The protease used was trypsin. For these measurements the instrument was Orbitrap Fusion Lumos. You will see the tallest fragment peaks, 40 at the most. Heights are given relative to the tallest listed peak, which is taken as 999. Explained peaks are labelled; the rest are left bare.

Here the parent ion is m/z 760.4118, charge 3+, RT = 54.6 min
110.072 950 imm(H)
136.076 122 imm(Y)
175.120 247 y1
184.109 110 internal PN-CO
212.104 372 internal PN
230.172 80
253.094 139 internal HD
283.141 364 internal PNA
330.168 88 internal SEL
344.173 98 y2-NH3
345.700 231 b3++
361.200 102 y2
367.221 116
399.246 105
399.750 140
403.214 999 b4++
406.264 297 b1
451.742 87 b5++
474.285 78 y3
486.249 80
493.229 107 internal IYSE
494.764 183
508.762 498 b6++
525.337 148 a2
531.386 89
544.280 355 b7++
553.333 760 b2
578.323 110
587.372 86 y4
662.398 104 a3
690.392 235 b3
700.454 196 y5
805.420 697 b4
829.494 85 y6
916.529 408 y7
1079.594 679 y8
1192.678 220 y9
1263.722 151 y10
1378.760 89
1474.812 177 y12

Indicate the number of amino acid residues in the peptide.
16 residues long.

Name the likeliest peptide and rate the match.
[TMTpro]-TFHDPNAIYSELILWR
P(correct): 99%

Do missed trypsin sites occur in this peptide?
No, none.

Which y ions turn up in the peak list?
y1, y2, y3, y4, y5, y6, y7, y8, y9, y10 and y12.

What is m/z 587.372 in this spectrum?
For m/z 587.372, the assignment is y4: the last 4 residues (ILWR), charge 1+.

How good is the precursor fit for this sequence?
The expected m/z is 760.4096, making the error +2.8 ppm.